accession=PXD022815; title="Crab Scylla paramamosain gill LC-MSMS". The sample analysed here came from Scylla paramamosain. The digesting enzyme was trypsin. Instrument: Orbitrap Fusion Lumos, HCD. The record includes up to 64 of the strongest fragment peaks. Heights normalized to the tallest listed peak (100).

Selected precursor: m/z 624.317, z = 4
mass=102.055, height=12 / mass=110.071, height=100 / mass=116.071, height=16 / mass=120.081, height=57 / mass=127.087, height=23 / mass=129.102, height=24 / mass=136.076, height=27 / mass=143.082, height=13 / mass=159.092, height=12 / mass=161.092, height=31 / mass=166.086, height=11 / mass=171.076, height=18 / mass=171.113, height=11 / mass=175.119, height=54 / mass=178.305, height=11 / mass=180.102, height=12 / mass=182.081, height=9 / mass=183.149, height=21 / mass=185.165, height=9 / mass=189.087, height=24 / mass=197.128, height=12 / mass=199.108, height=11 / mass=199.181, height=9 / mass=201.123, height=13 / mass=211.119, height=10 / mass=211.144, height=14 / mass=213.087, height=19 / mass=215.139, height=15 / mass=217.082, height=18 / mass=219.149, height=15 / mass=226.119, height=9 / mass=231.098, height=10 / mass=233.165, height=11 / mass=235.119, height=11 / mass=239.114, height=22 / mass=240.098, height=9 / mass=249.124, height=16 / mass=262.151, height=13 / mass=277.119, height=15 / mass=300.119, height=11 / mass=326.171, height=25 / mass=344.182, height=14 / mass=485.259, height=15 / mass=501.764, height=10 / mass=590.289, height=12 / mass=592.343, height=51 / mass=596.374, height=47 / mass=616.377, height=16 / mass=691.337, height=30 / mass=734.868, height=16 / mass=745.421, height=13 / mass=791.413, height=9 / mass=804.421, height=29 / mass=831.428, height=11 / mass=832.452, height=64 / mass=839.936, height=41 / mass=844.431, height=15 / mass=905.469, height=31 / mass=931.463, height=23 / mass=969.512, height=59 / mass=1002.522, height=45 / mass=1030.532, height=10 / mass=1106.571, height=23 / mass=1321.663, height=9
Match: TSEFLTHPIFNTHHSETQLVR 99%
Modified residues: none | Calculated monoisotopic mass: 2493.2401 Da | Cleavages seen: 11 of 20 | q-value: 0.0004 | Protein's organism: Scylla paramamosain | Observed mass: 2493.239 Da | Order taken from the database: T1-S2, E3-H7, N11-T12, T17-V20
Identified fragments: immonium E at 102.055, immonium H at 110.071, immonium F at 120.081, a2 at 161.092, b2-18 at 171.076, y1 at 175.119, PI-28 internal at 183.149, b2 at 189.087, LT-18 internal at 197.128, TH-28 internal at 211.119, PI internal at 211.144, ET-18 internal at 213.087, LT internal at 215.139, SE internal at 217.082, ET internal at 231.098, HP internal at 235.119, TH internal at 239.114, EF-28 internal at 249.124, EF internal at 277.119, b3-18 at 300.119, y8^2 at 485.259, y5 at 616.377, y12^2 at 734.868, y6 at 745.421, y13^2 at 791.413, y14-17^2 at 831.428, y7 at 832.452, y14^2 at 839.936, y8 at 969.512, y9 at 1106.571, y11 at 1321.663
Likely co-fragmented peptide: VFPTLTSSSGPR [z=2] - y6 at 590.289, y7 at 691.337, y8 at 804.421, y9 at 905.469, y10 at 1002.522